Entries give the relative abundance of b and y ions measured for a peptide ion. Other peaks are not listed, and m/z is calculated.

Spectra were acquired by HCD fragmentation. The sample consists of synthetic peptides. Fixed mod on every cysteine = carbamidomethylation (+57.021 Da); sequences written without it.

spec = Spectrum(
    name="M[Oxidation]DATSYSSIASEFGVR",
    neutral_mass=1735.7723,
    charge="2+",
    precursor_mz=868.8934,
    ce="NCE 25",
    peaks={175.119: (9, "y1"), 263.070: (46, "b2"), 274.187: (2, "y2"), 331.209: (15, "y3"), 334.107: (57, "b3"), 435.154: (39, "b4"), 478.277: (18, "y4"), 522.186: (9, "b5"), 607.320: (13, "y5"), 685.250: (12, "b6"), 694.352: (44, "y6"), 737.862: (2, "y14^2"), 765.389: (82, "y7"), 772.282: (8, "b7"), 859.314: (4, "b8"), 878.473: (25, "y8"), 965.505: (47, "y9"), 972.398: (4, "b9"), 1043.435: (7, "b10"), 1052.537: (100, "y10"), 1130.467: (2, "b11"), 1215.600: (57, "y11"), 1259.510: (2, "b12"), 1302.632: (70, "y12"), 1403.680: (52, "y13"), 1406.578: (2, "b13"), 1474.717: (12, "y14"), 1562.668: (1, "b15"), 1589.744: (4, "y15")}
)

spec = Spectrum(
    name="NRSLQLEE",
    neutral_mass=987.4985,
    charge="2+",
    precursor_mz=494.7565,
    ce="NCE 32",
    peaks={148.060: (38, "y1"), 236.137: (2, "b4^2"), 271.151: (6, "b2"), 277.103: (6, "y2"), 300.167: (10, "b5^2"), 356.709: (1, "b6^2"), 358.183: (4, "b3"), 390.187: (3, "y3"), 471.267: (26, "b4"), 599.326: (100, "b5"), 712.410: (55, "b6"), 841.453: (34, "b7")}
)

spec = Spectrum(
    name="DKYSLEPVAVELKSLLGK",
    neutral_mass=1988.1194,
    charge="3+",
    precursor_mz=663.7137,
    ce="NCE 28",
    peaks={147.113: (18, "y1"), 204.134: (10, "y2"), 244.129: (41, "b2"), 317.218: (4, "y3"), 379.760: (6, "y7^2"), 407.193: (27, "b3"), 417.206: (10, "b7^2"), 466.740: (2, "b8^2"), 493.816: (8, "y9^2"), 494.225: (7, "b4"), 502.258: (7, "b9^2"), 517.334: (8, "y5"), 529.334: (8, "y10^2"), 607.309: (10, "b5"), 627.395: (48, "y12^2"), 691.916: (21, "y13^2"), 736.351: (14, "b6"), 748.458: (17, "y14^2"), 758.513: (8, "y7"), 791.974: (74, "y15^2"), 873.506: (100, "y16^2"), 887.556: (14, "y8"), 932.472: (8, "b8"), 986.624: (9, "y9"), 1003.509: (8, "b9"), 1057.662: (9, "y10"), 1253.783: (9, "y12")}
)

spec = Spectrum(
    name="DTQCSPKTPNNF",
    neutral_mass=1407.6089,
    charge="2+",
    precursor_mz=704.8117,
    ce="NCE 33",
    peaks={166.086: (28, "y1"), 217.082: (40, "b2"), 280.129: (34, "y2"), 345.140: (39, "b3"), 394.172: (8, "y3"), 409.214: (2, "y7^2"), 491.225: (100, "y4"), 505.171: (24, "b4"), 565.251: (7, "b10^2"), 592.273: (26, "y5"), 596.774: (3, "y10^2"), 622.272: (3, "b11^2"), 720.367: (10, "y6"), 817.420: (67, "y7"), 904.452: (29, "y8"), 918.399: (32, "b8"), 1015.451: (1, "b9"), 1064.483: (21, "y9"), 1129.494: (15, "b10"), 1192.542: (2, "y10"), 1243.537: (2, "b11")}
)

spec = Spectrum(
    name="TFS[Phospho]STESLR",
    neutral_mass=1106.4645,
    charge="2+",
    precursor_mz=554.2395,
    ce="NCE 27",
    peaks={175.119: (8, "y1"), 249.123: (58, "b2"), 288.203: (5, "y2"), 375.235: (17, "y3"), 416.122: (7, "b3"), 503.716: (17, "y8^2"), 504.278: (18, "y4"), 605.325: (27, "y5"), 692.357: (37, "y6"), 859.356: (100, "y7")}
)

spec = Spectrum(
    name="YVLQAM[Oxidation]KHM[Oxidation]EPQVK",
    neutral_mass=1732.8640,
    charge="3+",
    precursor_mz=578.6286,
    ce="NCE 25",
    peaks={147.113: (3, "y1"), 236.150: (4, "y4^2"), 263.139: (26, "b2"), 376.223: (4, "b3"), 442.718: (2, "y7^2"), 471.293: (5, "y4"), 504.282: (2, "b4"), 580.284: (3, "y9^2"), 615.802: (16, "y10^2"), 679.831: (20, "y11^2"), 680.823: (4, "b11^2"), 736.373: (100, "y12^2"), 744.852: (3, "b12^2"), 747.371: (2, "y6"), 785.908: (9, "y13^2"), 794.387: (4, "b13^2"), 884.429: (2, "y7")}
)

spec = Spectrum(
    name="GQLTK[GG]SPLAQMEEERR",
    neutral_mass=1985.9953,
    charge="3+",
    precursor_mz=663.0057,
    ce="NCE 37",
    peaks={166.114: (7, "y2^2"), 175.119: (31, "y1"), 186.087: (79, "b2"), 299.171: (9, "b3"), 331.220: (11, "y2"), 400.219: (4, "b4"), 460.263: (9, "y3"), 524.746: (7, "y8^2"), 581.288: (8, "y9^2"), 589.305: (9, "y4"), 629.814: (77, "y10^2"), 673.330: (100, "y11^2"), 794.399: (41, "y12^2"), 844.923: (64, "y13^2"), 849.388: (7, "y6"), 901.465: (38, "y14^2"), 977.447: (5, "y7"), 1048.484: (5, "y8"), 1258.621: (8, "y10"), 1345.653: (5, "y11")}
)

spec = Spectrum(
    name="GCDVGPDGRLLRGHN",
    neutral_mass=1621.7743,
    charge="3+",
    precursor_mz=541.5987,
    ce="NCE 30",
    peaks={133.061: (4, "y1"), 218.059: (22, "b2"), 333.086: (31, "b3"), 432.155: (2, "b4"), 461.770: (22, "y8^2"), 567.810: (16, "y10^2"), 596.326: (96, "y5"), 645.855: (52, "y12^2"), 703.368: (100, "y13^2")}
)